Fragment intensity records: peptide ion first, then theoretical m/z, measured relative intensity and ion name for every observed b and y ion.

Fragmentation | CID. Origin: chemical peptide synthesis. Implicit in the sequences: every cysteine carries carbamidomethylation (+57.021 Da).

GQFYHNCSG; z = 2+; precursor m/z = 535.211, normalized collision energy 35
163.071:7 y2
186.087:20 b2
317.143:1 b5^2
323.102:4 y3
333.156:14 b3
369.137:1 y6^2
374.164:1 b6^2
437.145:13 y4
442.671:29 y7^2
454.179:19 b7^2
496.219:6 b4
497.695:100 b8^2
506.701:3 y8^2
574.204:17 y5
633.278:11 b5
737.267:38 y6
747.321:9 b6
884.336:93 y7
907.352:40 b7
994.384:1 b8

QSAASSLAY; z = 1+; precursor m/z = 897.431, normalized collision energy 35
253.118:1 y2
287.135:1 b3
358.172:3 b4
366.202:1 y3
445.204:5 b5
453.234:5 y4
532.236:6 b6
540.266:18 y5
611.304:21 y6
645.320:50 b7
682.341:8 y7
716.357:100 b8
769.373:4 y8

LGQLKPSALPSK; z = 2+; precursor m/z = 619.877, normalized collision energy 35
234.145:7 y2
299.171:33 b3
319.205:3 b6^2
331.198:58 y3
350.205:1 y7^2
398.240:1 b8^2
412.255:20 b4
414.253:3 y8^2
444.282:14 y4
454.782:2 b9^2
470.795:9 y9^2
503.308:6 b10^2
515.319:5 y5
534.824:13 y10^2
540.350:11 b5
563.335:25 y11^2
602.351:68 y6
637.403:5 b6
699.404:100 y7
724.435:4 b7
795.472:13 b8
827.499:36 y8
908.556:82 b9
940.583:25 y9
1005.609:5 b10
1092.641:7 b11
1125.663:1 y11

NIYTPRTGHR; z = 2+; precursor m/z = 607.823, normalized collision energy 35
175.119:14 y1
228.134:7 b2
312.178:4 y2
362.204:6 y6^2
369.199:5 y3
373.203:4 b6^2
391.198:10 b3
412.728:4 y7^2
423.727:1 b7^2
452.238:4 b8^2
470.247:12 y4
492.245:11 b4
494.260:16 y8^2
520.767:5 b9^2
550.802:11 y9^2
589.298:71 b5
723.401:9 y6
745.399:9 b6
824.449:4 y7
846.447:4 b7
903.468:4 b8
987.512:24 y8
1040.527:100 b9

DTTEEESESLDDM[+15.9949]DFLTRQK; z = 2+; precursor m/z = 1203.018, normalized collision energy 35
431.272:5 y3
447.172:3 b4
532.320:10 y4
576.215:5 b5
645.404:15 y5
699.340:1 y11^2
705.257:12 b6
792.289:99 b7
792.473:99 y6
807.377:2 y13^2
850.893:14 y14^2
907.500:18 y7
915.415:14 y15^2
921.332:15 b8
979.936:12 y16^2
1008.364:17 b9
1044.457:6 y17^2
1054.535:90 y8
1065.936:1 b18^2
1094.981:9 y18^2
1121.448:11 b10
1145.505:99 y19^2
1169.562:100 y9
1236.475:12 b11
1284.589:30 y10
1351.502:13 b12
1397.673:14 y11
1484.705:41 y12
1613.564:18 b14
1613.748:18 y13
1700.780:16 y14
1760.633:6 b15
1829.822:4 y15
1873.717:1 b16
1958.865:3 y16
1974.764:2 b17

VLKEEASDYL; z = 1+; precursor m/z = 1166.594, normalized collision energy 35
341.255:1 b3
410.192:1 y3
470.297:6 b4
497.224:1 y4
568.261:1 y5
599.340:11 b5
670.377:22 b6
697.304:2 y6
757.409:14 b7
826.346:6 y7
872.436:75 b8
954.441:22 y8
1035.499:100 b9
1067.526:3 y9

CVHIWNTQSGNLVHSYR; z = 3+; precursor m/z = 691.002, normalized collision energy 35
199.086:1 b3^2
213.111:1 y3^2
260.106:3 b2
281.640:9 y4^2
331.174:4 y5^2
338.182:5 y2
348.668:1 b5^2
397.165:26 b3
405.689:1 b6^2
425.214:25 y3
444.738:6 y7^2
456.213:13 b7^2
473.249:8 y8^2
510.249:20 b4
516.765:10 y9^2
520.243:2 b8^2
562.273:54 y4
631.318:15 y11^2
649.291:9 b11^2
661.342:36 y5
696.329:5 b5
705.833:29 b12^2
755.367:6 b13^2
774.426:13 y6
781.379:100 y13^2
810.372:10 b6
823.896:16 b14^2
837.921:37 y14^2
867.412:4 b15^2
888.469:11 y7
906.450:35 y15^2
911.419:14 b7
945.490:16 y8
948.944:3 b16^2
955.985:2 y16^2
1032.522:25 y9
1039.478:12 b8
1126.510:5 b9
1160.581:3 y10
1183.531:1 b10
1261.628:1 y11
1297.574:1 b11
1375.671:1 y12
1410.658:2 b12
1509.727:3 b13
1561.751:1 y13

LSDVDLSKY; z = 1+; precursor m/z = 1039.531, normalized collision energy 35
310.176:11 y2
316.150:9 b3
397.208:46 y3
415.219:17 b4
510.292:62 y4
530.246:78 b5
625.319:98 y5
643.330:89 b6
724.388:93 y6
730.362:100 b7
839.415:41 y7
858.457:91 b8
926.447:10 y8